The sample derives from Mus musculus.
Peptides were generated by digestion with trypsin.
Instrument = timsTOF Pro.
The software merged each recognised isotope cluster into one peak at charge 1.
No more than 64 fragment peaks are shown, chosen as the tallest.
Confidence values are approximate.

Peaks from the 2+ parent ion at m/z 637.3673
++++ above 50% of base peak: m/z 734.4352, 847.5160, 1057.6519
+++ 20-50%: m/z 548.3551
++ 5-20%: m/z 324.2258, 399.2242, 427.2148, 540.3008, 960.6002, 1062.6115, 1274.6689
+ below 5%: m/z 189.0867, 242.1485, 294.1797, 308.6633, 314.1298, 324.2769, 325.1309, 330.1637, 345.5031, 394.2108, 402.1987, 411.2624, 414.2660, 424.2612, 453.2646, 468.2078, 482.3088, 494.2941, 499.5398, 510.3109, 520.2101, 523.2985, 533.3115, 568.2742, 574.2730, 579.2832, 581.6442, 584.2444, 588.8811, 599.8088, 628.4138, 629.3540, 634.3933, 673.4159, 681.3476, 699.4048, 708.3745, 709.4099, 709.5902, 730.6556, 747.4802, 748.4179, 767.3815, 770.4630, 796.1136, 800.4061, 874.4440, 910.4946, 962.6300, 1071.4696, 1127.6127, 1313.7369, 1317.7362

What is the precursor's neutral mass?
1272.720 Da. Working: subtract the proton mass 1.00728 from the m/z, then multiply by 2.

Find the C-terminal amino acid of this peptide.
It is arginine (R).

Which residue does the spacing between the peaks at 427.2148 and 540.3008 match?
The peaks are 113.0860 apart, matching leucine or isoleucine (L/I) with residue mass 113.0841.

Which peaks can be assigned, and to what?
548.3551 -> y4 | 734.4352 -> y5 +W | 847.5160 -> y6 +L | 424.2612 -> y6^2+ | 960.6002 -> y7 +L | 1057.6519 -> y8 +P | 314.1298 -> b3 +SEP | 427.2148 -> b4 +L | 540.3008 -> b5 +L | 708.3745 -> b6-H2O | 189.0867 -> a2 | 399.2242 -> a4 | 324.2258 -> internal-PLL

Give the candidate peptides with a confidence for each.
SEPLLWFILR
Assignment confidence: secure